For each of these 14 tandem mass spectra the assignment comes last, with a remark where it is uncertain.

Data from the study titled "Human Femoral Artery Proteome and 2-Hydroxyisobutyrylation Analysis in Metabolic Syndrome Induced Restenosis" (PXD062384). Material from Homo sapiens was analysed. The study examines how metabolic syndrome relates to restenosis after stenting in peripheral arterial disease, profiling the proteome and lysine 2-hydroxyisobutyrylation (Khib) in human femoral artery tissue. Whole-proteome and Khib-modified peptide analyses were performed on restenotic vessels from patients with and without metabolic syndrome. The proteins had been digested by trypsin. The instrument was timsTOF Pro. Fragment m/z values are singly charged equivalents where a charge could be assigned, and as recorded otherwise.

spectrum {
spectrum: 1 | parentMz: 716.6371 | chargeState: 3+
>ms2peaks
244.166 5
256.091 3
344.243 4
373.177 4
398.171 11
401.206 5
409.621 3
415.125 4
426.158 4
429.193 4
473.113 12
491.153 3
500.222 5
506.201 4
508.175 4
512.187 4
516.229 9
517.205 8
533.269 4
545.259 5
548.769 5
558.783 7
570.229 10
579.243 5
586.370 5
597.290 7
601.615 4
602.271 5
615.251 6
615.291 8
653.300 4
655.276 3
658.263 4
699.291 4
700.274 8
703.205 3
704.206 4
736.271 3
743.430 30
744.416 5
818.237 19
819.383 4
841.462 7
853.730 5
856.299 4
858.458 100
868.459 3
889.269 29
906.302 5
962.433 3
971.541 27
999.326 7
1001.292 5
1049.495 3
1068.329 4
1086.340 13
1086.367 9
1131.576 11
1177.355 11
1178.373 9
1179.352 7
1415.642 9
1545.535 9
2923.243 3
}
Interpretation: C(cys)SYTEDAQC(cam)IDGTIEVPK
Match confidence: probable, 85%
Peak labels: 244.166 = y2; 401.206 = GTIE internal; 473.113 = b3; 517.205 = QC(cam)ID internal; 703.205 = b5; 743.430 = y7; 818.237 = b6; 858.458 = y8; 889.269 = b7; 971.541 = y9; 999.326 = b8-H2O; 1131.576 = y10; 1177.355 = b9; 1545.535 = b13-H2O

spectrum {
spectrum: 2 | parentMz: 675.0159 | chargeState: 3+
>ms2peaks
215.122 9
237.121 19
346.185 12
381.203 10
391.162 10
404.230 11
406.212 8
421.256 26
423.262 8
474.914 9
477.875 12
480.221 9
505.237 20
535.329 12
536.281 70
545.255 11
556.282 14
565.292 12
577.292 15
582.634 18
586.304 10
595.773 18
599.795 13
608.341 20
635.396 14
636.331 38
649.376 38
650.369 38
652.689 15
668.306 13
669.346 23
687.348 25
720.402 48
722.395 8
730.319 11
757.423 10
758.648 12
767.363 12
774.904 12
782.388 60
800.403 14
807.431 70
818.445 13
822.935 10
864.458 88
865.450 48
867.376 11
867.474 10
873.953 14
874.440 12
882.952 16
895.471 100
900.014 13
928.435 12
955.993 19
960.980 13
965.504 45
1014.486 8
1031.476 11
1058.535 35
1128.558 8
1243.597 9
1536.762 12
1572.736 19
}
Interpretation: MKPLD(-h2o)GSALYTGSALDFVR
Match confidence: uncertain, 45%
Runners-up: MKPLDGS(-h2o)ALYTGSALDFVR [uncertain, 40%]
The fragments leave the site open.
Peak labels (first sequence): 404.230 = y3-NH3; 421.256 = y3; 536.281 = y4; 556.282 = y10-NH3++; 599.795 = b12-H2O++; 649.376 = y5; 669.346 = parent-NH3+++; 720.402 = y6; 782.388 = b8; 807.431 = y7; 864.458 = y8; 867.474 = a9; 895.471 = b9; 965.504 = y9; 1058.535 = b10; 1128.558 = y10

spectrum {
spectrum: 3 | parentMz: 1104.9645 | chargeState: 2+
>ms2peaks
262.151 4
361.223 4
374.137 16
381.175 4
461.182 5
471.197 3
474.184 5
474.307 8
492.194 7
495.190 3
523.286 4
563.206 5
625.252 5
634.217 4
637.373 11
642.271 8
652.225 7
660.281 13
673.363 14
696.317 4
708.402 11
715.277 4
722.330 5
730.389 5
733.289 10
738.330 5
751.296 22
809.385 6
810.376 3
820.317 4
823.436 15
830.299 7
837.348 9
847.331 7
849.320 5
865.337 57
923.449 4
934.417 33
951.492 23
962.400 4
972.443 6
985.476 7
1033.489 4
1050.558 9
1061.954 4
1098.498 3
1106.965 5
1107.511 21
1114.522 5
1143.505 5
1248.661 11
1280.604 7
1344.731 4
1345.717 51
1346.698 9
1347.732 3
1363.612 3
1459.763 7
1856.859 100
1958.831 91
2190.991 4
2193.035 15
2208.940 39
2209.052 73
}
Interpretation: unidentified

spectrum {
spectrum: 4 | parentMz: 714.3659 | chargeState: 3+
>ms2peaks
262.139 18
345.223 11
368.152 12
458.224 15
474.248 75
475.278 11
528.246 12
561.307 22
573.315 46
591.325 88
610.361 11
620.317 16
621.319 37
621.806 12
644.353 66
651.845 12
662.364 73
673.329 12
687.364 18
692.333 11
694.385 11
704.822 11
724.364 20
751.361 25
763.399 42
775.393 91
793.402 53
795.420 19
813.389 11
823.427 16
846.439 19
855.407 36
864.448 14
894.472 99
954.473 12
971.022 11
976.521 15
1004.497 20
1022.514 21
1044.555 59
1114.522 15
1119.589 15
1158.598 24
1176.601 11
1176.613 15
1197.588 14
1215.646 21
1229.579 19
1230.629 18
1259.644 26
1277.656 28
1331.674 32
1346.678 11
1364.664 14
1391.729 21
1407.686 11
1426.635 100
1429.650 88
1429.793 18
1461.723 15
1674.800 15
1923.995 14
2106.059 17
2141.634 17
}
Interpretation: AEATTLHVAPQGTAMAVS(-h2o)TFR
Match confidence: uncertain, 45%
Runners-up: AEATTLHVAPQGTAMAVST(-h2o)FR [uncertain, 40%]
The fragments leave the site open.
Peak labels (first sequence): 474.248 = y4-H2O; 573.315 = y5-H2O; 591.325 = y5; 644.353 = y6-H2O; 662.364 = y6; 724.364 = b7; 775.393 = y7-H2O; 793.402 = y7; 823.427 = b8; 846.439 = y8-H2O; 864.448 = y8; 894.472 = b9; 971.022 = y19++; 1004.497 = y10-H2O; 1022.514 = y10; 1119.589 = b11; 1158.598 = b12-H2O; 1176.601 = b12; 1259.644 = b13-H2O; 1277.656 = b13; 1331.674 = b14-NH3; 1461.723 = b15-H2O; 1923.995 = y19-NH3

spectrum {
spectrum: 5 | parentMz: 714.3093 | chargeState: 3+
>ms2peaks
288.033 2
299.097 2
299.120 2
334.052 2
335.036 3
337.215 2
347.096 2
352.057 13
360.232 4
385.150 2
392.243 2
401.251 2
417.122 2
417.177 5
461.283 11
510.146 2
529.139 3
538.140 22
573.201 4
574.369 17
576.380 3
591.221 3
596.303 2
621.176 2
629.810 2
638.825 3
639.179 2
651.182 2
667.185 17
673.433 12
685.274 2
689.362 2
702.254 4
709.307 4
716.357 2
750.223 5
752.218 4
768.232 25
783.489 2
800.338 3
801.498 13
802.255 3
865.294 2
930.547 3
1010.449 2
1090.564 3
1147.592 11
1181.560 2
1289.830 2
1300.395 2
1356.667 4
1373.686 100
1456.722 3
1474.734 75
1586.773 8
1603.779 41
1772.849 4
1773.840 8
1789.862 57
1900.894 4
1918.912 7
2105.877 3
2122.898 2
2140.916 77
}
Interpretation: C(cys)EWETPEGC(cam)EQVLTGKR
Match confidence: probable, 90%
Peak labels: 334.052 = b2-H2O; 337.215 = y6++; 352.057 = b2; 360.232 = y3; 392.243 = y7-H2O++; 401.251 = y7++; 417.177 = WET internal; 461.283 = y4; 510.146 = a3; 538.140 = b3; 573.201 = PEGC(cam)E internal; 574.369 = y5; 629.810 = y11-H2O++; 638.825 = y11++; 667.185 = b4; 673.433 = y6; 750.223 = b5-H2O; 768.232 = b5; 783.489 = y7-H2O; 801.498 = y7; 865.294 = b6; 930.547 = y8; 1090.564 = y9; 1147.592 = y10; 1356.667 = y12-NH3; 1373.686 = y12; 1456.722 = y13-H2O; 1474.734 = y13; 1586.773 = y14-NH3; 1603.779 = y14; 1772.849 = y15-NH3; 1773.840 = y15-NH3 iso1; 1789.862 = y15; 1900.894 = y16-H2O; 1918.912 = y16; 2140.916 = parent

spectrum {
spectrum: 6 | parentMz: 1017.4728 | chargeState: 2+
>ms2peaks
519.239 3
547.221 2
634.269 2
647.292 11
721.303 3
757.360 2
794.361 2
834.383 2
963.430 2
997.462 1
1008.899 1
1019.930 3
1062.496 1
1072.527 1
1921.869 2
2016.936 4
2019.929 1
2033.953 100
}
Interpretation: IHSGSFQSQVELSN(deam)DQEK
Match confidence: probable, 85%
Peak labels: 519.239 = y4; 634.269 = y5; 721.303 = y6; 757.360 = b7; 834.383 = y7; 963.430 = y8; 1062.496 = y9; 2033.953 = parent

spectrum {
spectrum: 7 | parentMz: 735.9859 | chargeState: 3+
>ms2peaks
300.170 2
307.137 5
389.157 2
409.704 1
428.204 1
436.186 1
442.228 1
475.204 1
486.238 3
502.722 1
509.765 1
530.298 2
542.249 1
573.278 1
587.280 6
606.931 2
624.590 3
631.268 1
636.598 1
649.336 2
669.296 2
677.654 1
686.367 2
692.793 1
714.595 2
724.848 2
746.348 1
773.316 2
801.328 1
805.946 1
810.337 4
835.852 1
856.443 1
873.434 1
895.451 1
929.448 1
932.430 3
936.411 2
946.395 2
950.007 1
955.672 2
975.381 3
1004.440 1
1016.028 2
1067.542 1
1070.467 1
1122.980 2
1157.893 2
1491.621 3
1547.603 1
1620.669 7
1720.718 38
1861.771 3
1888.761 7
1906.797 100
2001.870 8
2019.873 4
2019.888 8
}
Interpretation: DAIWTERPFN(deam)SDSYSEC(cam)K
Match confidence: uncertain, 40%
Peak labels: 300.170 = IW internal; 428.204 = b7-NH3++; 436.186 = y3; 486.238 = b4; 573.278 = WTER internal; 587.280 = b5; 773.316 = y6; 801.328 = y13-H2O++; 810.337 = y13++; 975.381 = y8; 1720.718 = y14; 1888.761 = y15-H2O; 1906.797 = y15; 2001.870 = y16-H2O; 2019.873 = y16

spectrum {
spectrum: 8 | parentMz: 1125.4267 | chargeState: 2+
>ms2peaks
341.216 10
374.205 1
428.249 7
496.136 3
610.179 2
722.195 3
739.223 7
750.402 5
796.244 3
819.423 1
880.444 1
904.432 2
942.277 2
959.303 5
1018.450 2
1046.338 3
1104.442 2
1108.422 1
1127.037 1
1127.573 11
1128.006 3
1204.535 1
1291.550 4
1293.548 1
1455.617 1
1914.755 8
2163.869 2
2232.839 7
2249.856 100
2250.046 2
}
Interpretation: C(cys)IC(cam)NEGYSGEDC(cam)SEVSPPK
Match confidence: probable, 90%
Peak labels: 341.216 = y3; 428.249 = y4; 496.136 = b3; 610.179 = b4; 722.195 = b5-NH3; 739.223 = b5; 796.244 = b6; 942.277 = b7-NH3; 959.303 = b7; 1018.450 = y9; 1046.338 = b8; 1291.550 = y12; 1914.755 = y17; 2249.856 = parent

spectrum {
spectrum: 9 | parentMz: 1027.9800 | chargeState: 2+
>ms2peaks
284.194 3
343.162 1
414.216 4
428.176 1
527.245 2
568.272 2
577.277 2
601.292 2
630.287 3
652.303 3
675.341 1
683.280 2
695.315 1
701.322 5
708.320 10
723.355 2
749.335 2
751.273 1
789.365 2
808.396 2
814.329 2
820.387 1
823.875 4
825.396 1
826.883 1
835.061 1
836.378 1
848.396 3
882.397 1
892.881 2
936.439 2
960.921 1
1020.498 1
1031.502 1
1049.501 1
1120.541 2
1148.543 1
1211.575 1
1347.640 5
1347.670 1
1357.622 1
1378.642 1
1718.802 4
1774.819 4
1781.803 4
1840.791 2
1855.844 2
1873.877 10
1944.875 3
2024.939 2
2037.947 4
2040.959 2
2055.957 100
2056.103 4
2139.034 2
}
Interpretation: HQGSELHFPSVQPSDAGVY
Match confidence: probable, 90%
Peak labels: 601.292 = b11-H2O++; 652.303 = b6; 708.320 = y7; 789.365 = b7; 823.875 = b15++; 836.378 = y8; 936.439 = b8; 1347.640 = b12; 1774.819 = b17; 1855.844 = b18-H2O; 1873.877 = b18

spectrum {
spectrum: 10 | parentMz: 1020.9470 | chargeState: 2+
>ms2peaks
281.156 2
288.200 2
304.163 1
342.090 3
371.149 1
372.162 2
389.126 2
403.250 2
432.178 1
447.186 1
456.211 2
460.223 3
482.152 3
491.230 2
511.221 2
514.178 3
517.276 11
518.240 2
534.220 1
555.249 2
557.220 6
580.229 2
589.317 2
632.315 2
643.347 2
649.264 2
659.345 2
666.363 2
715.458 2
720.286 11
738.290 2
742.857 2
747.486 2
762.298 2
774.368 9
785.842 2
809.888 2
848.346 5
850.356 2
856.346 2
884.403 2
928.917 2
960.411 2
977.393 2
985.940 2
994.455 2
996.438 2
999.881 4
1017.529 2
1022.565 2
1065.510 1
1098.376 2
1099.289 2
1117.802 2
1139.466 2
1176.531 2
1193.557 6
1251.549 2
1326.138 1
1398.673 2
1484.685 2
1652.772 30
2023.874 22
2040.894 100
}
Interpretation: GESDPAYQQYQDAANN(deam)LR
Match confidence: uncertain, 55%
Runners-up: GESDPAYQQYQDAAN(deam)NLR [uncertain, 40%]
The fragments leave the site open.
Peak labels (first sequence): 288.200 = y2; 389.126 = b4; 447.186 = DPAY internal; 460.223 = PAYQ internal; 491.230 = AYQQ internal; 517.276 = y4; 557.220 = b6; 659.345 = y6; 720.286 = b7; 774.368 = y7; 848.346 = b8; 884.403 = y15++; 1065.510 = y9; 1139.466 = b10; 1176.531 = y10-NH3; 1193.557 = y10; 1484.685 = y12; 1652.772 = y14; 2040.894 = parent

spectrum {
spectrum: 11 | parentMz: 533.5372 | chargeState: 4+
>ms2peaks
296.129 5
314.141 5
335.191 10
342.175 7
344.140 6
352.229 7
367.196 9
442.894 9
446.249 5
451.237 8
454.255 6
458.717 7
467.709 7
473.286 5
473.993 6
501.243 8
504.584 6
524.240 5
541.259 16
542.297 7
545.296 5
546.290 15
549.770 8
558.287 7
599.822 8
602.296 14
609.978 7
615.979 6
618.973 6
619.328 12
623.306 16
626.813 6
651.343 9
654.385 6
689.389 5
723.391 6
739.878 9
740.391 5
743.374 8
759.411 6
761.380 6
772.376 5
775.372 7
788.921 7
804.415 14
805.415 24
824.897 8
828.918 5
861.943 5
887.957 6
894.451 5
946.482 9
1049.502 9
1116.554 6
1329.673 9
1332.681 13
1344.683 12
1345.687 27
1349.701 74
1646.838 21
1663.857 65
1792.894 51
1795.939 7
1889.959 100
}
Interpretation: IKPESVQPHRPTTNPNTSK
Match confidence: secure, 99%
Peak labels: 335.191 = y3; 546.290 = y5; 558.287 = y10++; 626.813 = y11++; 654.385 = b6; 743.374 = y7-H2O; 761.380 = y7; 788.921 = y14++; 887.957 = y16-H2O++; 1332.681 = y12-NH3; 1349.701 = y12; 1646.838 = y15-NH3; 1663.857 = y15; 1792.894 = y16; 1889.959 = y17

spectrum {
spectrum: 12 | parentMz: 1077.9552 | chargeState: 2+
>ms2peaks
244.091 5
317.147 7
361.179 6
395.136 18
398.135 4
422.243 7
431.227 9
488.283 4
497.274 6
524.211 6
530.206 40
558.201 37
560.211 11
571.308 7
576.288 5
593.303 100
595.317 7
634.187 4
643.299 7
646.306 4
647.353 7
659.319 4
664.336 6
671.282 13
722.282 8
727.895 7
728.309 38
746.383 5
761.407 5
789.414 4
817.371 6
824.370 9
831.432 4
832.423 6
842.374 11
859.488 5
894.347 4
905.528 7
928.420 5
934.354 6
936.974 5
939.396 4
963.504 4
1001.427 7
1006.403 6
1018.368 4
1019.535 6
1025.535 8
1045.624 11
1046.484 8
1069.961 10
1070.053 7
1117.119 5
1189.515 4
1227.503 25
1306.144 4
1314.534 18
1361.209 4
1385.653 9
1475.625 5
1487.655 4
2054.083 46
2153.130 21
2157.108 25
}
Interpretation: C(pyrocam)PPGYIGLSC(cam)QDC(cam)APGYTR
Match confidence: favoured, 70%
Peak labels: 395.136 = b4; 431.227 = PGYI internal; 530.206 = a5; 558.201 = b5; 593.303 = y5; 664.336 = y6; 671.282 = b6; 728.309 = b7; 824.370 = y7; 928.420 = b9; 939.396 = y8; 1227.503 = y10; 1314.534 = y11

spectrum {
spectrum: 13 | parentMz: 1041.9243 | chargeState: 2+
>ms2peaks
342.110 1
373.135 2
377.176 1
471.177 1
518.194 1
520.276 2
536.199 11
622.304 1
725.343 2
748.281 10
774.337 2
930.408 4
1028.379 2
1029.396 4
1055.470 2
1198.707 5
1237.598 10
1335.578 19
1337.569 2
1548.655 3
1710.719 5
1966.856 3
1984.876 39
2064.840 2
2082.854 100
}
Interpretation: GAEDYPDPPIPHS(ph)YSSDR
Match confidence: uncertain, 45%
Runners-up: GAEDYPDPPIPHSYS(ph)SDR [outside chance, 35%]; GAEDYPDPPIPHSYSS(ph)DR [outside chance, 5%]
The fragments leave the site open.
Peak labels (first sequence): 373.135 = b4; 377.176 = y3; 518.194 = b5-H2O; 520.276 = PDPPI internal; 536.199 = b5; 725.343 = y13-H3PO4++; 748.281 = b7; 774.337 = y13++; 930.408 = y8-H3PO4; 1028.379 = y8; 1055.470 = b10; 1237.598 = y11-H3PO4; 1335.578 = y11; 1710.719 = y14; 2082.854 = parent

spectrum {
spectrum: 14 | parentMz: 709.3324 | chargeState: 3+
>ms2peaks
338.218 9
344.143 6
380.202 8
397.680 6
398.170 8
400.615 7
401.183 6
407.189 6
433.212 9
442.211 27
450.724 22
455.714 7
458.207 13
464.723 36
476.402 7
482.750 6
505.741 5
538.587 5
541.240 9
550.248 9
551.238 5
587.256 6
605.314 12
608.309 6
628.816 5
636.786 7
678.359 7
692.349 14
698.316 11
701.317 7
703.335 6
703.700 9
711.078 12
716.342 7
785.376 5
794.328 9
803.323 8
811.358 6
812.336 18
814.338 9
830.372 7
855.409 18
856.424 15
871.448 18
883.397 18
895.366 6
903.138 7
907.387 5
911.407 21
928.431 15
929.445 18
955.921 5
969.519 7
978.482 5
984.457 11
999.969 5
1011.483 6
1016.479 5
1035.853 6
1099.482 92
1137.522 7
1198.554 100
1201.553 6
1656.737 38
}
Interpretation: QVKDN(deam)ENVVN(deam)EYSSELEK
Match confidence: uncertain, 60%
Runners-up: QVKDNEN(deam)VVN(deam)EYSSELEK [outside chance, 20%]; Q(deam)VKDNENVVN(deam)EYSSELEK [outside chance, 5%]
The fragments leave the site open.
Peak labels (first sequence): 338.218 = b3-H2O; 344.143 = VN(deam)E internal; 455.714 = b8-H2O++; 464.723 = b8++; 505.741 = b9-NH3++; 541.240 = y9-H2O++; 550.248 = y9++; 605.314 = y5; 692.349 = y6; 703.335 = parent-H2O+++; 811.358 = b7-H2O; 812.336 = b7-NH3; 855.409 = y7; 911.407 = b8-NH3; 928.431 = b8; 984.457 = y8; 1099.482 = y9; 1198.554 = y10